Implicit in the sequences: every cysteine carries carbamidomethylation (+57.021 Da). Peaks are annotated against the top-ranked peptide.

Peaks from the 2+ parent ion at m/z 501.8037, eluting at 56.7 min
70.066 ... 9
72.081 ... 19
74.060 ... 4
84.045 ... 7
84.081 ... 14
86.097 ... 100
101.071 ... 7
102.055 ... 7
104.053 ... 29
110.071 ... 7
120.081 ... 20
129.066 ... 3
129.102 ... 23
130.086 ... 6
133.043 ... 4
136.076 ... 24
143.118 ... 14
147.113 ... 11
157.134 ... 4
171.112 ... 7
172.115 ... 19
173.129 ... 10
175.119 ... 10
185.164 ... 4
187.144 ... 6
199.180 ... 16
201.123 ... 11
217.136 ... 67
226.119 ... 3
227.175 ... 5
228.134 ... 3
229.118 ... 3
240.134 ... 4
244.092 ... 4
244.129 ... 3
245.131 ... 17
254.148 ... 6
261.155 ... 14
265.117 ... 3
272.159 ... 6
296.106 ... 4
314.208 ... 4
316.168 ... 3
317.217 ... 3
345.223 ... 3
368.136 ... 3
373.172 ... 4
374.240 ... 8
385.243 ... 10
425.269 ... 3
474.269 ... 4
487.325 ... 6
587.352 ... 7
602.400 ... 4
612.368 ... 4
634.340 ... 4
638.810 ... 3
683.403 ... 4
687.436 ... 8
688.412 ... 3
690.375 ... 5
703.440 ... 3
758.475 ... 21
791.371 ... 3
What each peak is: 147.11 y_1 +K | 261.16 y_2 +N | 374.24 y_3 +I | 487.33 y_4 +L | 687.44 y_6 +SI | 758.48 y_7 +A | 245.13 b_2 +ML | 316.17 b_3 +A | 129.10 y_1-H2O | 130.09 y_1-NH3 | 244.13 y_2-NH3 | 217.14 a_2 | 173.13 internal SI-CO | 199.18 internal IL-CO | 201.12 internal SI | 227.18 internal IL | 228.13 internal IN | 254.15 internal LAS-H2O | 272.16 internal LAS | 314.21 internal SIL | 385.24 internal LASI | 84.08 immonium K-NH3 | 86.10 immonium L/I | 104.05 immonium M
First choice: MLASILINK
Estimated confidence: confident, 99%
Chemical formula: C45H83N11O12S
Monoisotopic mass: 1001.5943 Da
Precursor mass error: -1.5 ppm
Explained intensity: 61%
Cleavages seen: 6 of 8
Source protein: Protein unc-45 homolog B (Unc45b, Q8CGY6)
Location: 353-361
Taxon: Mus musculus
Observed mass: 1001.593 Da
Residues whose order the peaks leave open: M1-L2, S4-I5

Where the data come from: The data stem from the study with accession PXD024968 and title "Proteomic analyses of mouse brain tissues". This one is from Mus musculus. Enzymatic digestion was performed using trypsin. Spectra were recorded on Q Exactive HF using HCD fragmentation.